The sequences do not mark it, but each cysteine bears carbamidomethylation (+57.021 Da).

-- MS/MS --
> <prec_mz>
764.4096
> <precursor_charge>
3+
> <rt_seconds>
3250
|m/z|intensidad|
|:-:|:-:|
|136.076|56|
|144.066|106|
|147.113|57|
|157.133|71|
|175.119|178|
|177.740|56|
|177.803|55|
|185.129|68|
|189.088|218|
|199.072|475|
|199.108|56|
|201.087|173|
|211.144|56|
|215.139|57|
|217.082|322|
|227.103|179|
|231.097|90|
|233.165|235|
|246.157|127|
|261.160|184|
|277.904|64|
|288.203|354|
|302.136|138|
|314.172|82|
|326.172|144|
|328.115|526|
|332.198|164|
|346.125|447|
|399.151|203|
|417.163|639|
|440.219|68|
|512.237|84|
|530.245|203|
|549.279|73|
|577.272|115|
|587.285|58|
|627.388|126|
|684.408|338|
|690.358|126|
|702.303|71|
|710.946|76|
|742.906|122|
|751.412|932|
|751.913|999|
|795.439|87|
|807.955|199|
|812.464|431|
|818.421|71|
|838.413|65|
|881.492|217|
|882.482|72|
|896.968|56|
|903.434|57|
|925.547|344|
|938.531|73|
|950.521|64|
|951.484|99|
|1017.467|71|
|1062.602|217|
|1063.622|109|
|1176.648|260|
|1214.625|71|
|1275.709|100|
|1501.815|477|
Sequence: DTEALFLPEVNHLQGPLELR
Certainty: 0.99
Modified residues: none
Chemical formula: C103H163N27O32
Calculated mass: 2290.1957 Da
Protein match: Sulfhydryl oxidase 1 (Qsox1, Q8BND5)
Location: 651-670
Taxon: Mus musculus
Precursor neutral mass: 2290.207 Da
Residues whose order the peaks leave open: D1-T2, P8-E9, P16-E18
Explained peaks:
m/z 751.913: y13++ iso1
m/z 751.412: y13++
m/z 417.163: b4
m/z 328.115: b3-H2O
m/z 1501.815: y13
m/z 199.072: b2-H2O
m/z 346.125: b3
m/z 812.464: y7
m/z 288.203: y2
m/z 925.547: y8
m/z 684.408: y6
m/z 217.082: b2
m/z 1176.648: y10
m/z 233.165: int(LF-CO)
m/z 189.088: a2
m/z 1062.602: y9
m/z 881.492: y15++
m/z 399.151: b4-H2O
m/z 530.245: b5
m/z 807.955: y14++
m/z 261.160: int(LF)
m/z 227.103: int(PE)
m/z 175.119: y1
m/z 201.087: int(EA)
m/z 332.198: int(ALF)
m/z 326.172: int(PEV)
m/z 302.136: int(TEA)
m/z 627.388: y5
m/z 690.358: int(PEVNHL)
m/z 742.906: y13-NH3++
m/z 577.272: int(PEVNH)
m/z 1275.709: y11
m/z 231.097: int(TE)
m/z 795.439: y7-NH3
m/z 512.237: b5-H2O
m/z 314.172: int(EAL)
m/z 157.133: int(AL-CO)
m/z 185.129: int(AL)
m/z 211.144: int(LP)
m/z 199.108: int(PE-CO)

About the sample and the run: Organism: Mus musculus. Conditioned serum-free medium (acetone precipitated) or decellularized ECM (urea scraped); reduced with TCEP, alkylated with iodoacetamide, trypsin digested, C18 ZipTip desalted; nanoLC C18 90 min gradient, Q Exactive Plus, positive mode, top-10 HCD DDA. The peptides result from digestion with trypsin. Fragmentation method: HCD.